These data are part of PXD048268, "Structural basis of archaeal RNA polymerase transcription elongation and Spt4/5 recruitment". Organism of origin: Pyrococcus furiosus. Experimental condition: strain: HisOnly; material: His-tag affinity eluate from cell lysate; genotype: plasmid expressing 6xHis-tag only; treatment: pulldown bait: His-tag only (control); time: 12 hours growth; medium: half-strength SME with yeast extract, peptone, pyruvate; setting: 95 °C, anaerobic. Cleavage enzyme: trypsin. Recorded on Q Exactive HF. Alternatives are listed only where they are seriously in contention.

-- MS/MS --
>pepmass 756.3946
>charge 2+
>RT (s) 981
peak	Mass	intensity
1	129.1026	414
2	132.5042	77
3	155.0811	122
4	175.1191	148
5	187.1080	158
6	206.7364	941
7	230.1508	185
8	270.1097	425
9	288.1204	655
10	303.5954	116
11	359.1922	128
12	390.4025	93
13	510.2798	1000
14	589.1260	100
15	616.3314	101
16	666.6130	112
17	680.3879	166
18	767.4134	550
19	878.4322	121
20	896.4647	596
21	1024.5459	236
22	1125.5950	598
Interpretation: ATDVTKESGIPHTR
Assignment confidence: 0.99
PTMs: none; Molecular formula: C63H106N20O23; Monoisotopic mass: 1510.7740 Da; Precursor error: +0.4 ppm; Matched intensity: 71%; Backbone bonds with an ion: 8 of 13; Measured neutral mass: 1510.775 Da; Order taken from the database: A1-D3, G9-I10, P11-T13
Matched peaks:
mz,ion
155.0811,b2-H2O
175.1191,y1
230.1508,int. TK
270.1097,b3-H2O
288.1204,b3
359.1922,int. TKE
510.2798,y4
616.3314,b6
680.3879,y6
767.4134,y7
878.4322,y8-H2O
896.4647,y8
1024.5459,y9
1125.5950,y10